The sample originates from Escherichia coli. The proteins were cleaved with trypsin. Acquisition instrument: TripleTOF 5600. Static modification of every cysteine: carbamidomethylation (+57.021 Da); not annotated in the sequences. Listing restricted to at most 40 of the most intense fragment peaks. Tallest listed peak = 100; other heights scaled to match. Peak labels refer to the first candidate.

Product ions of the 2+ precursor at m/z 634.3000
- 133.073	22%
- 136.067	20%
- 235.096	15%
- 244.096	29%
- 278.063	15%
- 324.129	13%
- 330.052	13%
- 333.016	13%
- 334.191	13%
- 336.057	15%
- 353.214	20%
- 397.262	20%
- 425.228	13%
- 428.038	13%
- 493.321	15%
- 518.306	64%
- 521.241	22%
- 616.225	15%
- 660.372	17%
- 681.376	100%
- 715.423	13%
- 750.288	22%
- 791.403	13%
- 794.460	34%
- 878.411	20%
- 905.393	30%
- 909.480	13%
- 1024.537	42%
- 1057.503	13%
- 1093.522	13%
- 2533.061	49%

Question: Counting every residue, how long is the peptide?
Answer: Residue count: 10.

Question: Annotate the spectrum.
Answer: {"518.306": "y4", "681.376": "y5 +Y", "794.460": "y6 +I", "909.480": "y7 +D", "244.096": "b2 +DQ", "750.288": "b6"}

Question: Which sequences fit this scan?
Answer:
  DQDDIYPVFR 99%

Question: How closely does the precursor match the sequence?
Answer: The expected m/z is 634.3013, making the error -2.1 ppm.